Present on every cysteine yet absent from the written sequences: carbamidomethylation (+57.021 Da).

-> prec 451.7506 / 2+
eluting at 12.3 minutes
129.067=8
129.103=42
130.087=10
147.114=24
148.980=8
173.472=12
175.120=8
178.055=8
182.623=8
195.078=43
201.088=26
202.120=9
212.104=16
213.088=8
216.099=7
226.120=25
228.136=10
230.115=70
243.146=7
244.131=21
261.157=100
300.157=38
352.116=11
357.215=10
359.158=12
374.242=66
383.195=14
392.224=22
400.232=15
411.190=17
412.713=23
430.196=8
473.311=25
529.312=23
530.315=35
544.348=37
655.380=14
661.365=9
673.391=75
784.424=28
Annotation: 147.114 [y1+]; 261.157 [y2+]; 374.242 [y3+]; 473.311 [y4+]; 544.348 [y5+]; 673.391 [y6+]; 230.115 [b2+]; 359.158 [b3+]; 430.196 [b4+]; 129.103 [y1-H2O+]; 130.087 [y1-NH3+]; 243.146 [y2-H2O+]; 244.131 [y2-NH3+]; 357.215 [y3-NH3+]; 655.380 [y6-H2O+]; 784.424 [y7-NH3+]; 392.224 [y7-H2O++]; 212.104 [b2-H2O+]; 213.088 [b2-NH3+]; 202.120 [a2+]; 201.088 [int EA]; 228.136 [int IN]; 300.157 [int EAV]
Proposed peptides:
1. TQEAVINK (0.99)
Mods: none; Calculated monoisotopic mass: 901.4869 Da; Protein match: Threonine synthase (thrC, Q1PUL7); Residues: 389-396; Organism: Kuenenia stuttgartiensis

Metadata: Origin (species): Candidatus Kuenenia stuttgartensis. Proteolytic enzyme: trypsin. Tandem mass spectra were obtained on Orbitrap Fusion by means of HCD fragmentation.